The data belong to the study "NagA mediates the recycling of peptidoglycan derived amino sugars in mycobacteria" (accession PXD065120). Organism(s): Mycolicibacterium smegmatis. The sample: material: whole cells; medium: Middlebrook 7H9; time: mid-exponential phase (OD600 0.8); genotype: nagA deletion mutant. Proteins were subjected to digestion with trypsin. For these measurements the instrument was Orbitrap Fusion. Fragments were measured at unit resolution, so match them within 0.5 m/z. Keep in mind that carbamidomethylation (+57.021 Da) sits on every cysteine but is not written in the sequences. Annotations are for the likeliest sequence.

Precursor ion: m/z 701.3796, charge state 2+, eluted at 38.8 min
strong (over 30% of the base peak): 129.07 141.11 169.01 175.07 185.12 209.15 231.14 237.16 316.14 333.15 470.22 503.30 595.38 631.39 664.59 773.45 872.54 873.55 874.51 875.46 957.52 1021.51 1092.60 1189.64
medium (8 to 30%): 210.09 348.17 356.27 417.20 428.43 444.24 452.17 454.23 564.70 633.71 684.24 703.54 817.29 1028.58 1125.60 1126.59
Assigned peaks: y1 175.07; a2 185.12; y3 333.15; y5 503.30; y12++ 595.38; y6 631.39; y8 773.45; y9 874.51; y9 iso1 875.46; y10 1021.51; y11 1092.60; y12 1189.64
Possible sequences: {"VIPAM(+15.99)TAAQAVASR": "99%"}
Chemical formula: C59H104N18O19S
Explained intensity: 43%
Backbone bonds with an ion: 9 of 13
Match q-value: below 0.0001
Protein: Cobalamin biosynthesis protein cobIJ (MSMEG_3873, A0QZ26)
Precursor neutral mass: 1400.745 Da